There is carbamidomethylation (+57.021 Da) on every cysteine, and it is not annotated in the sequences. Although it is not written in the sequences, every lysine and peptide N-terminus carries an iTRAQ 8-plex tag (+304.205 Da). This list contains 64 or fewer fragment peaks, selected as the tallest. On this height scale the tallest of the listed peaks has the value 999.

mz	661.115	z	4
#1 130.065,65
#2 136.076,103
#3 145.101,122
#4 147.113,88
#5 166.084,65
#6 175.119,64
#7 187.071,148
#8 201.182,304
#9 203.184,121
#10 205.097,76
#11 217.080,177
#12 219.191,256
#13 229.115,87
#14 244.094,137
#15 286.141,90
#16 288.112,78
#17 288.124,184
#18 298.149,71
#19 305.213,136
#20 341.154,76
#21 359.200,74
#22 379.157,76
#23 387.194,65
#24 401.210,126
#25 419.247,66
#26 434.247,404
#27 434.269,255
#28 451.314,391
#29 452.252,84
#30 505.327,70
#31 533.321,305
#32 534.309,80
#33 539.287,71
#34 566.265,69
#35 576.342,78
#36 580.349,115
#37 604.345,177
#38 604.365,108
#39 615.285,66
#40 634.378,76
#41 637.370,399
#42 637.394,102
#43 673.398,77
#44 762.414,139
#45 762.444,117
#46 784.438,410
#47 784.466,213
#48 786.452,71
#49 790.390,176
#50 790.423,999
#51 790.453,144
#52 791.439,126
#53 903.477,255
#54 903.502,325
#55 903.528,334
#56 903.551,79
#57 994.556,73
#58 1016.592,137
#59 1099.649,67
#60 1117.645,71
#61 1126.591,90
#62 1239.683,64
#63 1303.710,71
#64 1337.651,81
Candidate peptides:
1) EVAGELITDAVIDQVFGEK: 0.99
Matched intensity: 39%
Cleavages seen: 13 of 18
Taxon: Arachis hypogaea
Order not fixed by the main ion series: G4-E5, D9-A10, D13-V15, G17-E18
Assignments:
#1 130.065,65 <none>
#2 136.076,103 <none>
#3 145.101,122 <none>
#4 147.113,88 <none>
#5 166.084,65 <none>
#6 175.119,64 <none>
#7 187.071,148 <none>
#8 201.182,304 <none>
#9 203.184,121 <none>
#10 205.097,76 <none>
#11 217.080,177 <none>
#12 219.191,256 <none>
#13 229.115,87 <none>
#14 244.094,137 <none>
#15 286.141,90 <none>
#16 288.112,78 <none>
#17 288.124,184 <none>
#18 298.149,71 <none>
#19 305.213,136 <cleaved tag>
#20 341.154,76 <none>
#21 359.200,74 <none>
#22 379.157,76 <none>
#23 387.194,65 <none>
#24 401.210,126 <none>
#25 419.247,66 <none>
#26 434.247,404 <b1>
#27 434.269,255 <none>
#28 451.314,391 <y1>
#29 452.252,84 <none>
#30 505.327,70 <a2>
#31 533.321,305 <b2>
#32 534.309,80 <none>
#33 539.287,71 <none>
#34 566.265,69 <none>
#35 576.342,78 <none>
#36 580.349,115 <none>
#37 604.345,177 <none>
#38 604.365,108 <b3>
#39 615.285,66 <none>
#40 634.378,76 <none>
#41 637.370,399 <none>
#42 637.394,102 <y3>
#43 673.398,77 <none>
#44 762.414,139 <none>
#45 762.444,117 <none>
#46 784.438,410 <y4>
#47 784.466,213 <none>
#48 786.452,71 <none>
#49 790.390,176 <none>
#50 790.423,999 <b5>
#51 790.453,144 <none>
#52 791.439,126 <none>
#53 903.477,255 <none>
#54 903.502,325 <b6>
#55 903.528,334 <none>
#56 903.551,79 <none>
#57 994.556,73 <y6-NH3>
#58 1016.592,137 <b7>
#59 1099.649,67 <b8-H2O>
#60 1117.645,71 <b8>
#61 1126.591,90 <y7>
#62 1239.683,64 <y8>
#63 1303.710,71 <b10>
#64 1337.651,81 <none>

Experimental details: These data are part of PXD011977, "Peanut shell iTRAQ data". Taxon: Arachis hypogaea. Sample conditions: run type: fraction series; material: shell; extract: high-pH reversed-phase peptide fraction; itraq channels: mixed treatment conditions. The protein sample was treated with trypsin for digestion. MS/MS acquired on TripleTOF 5600.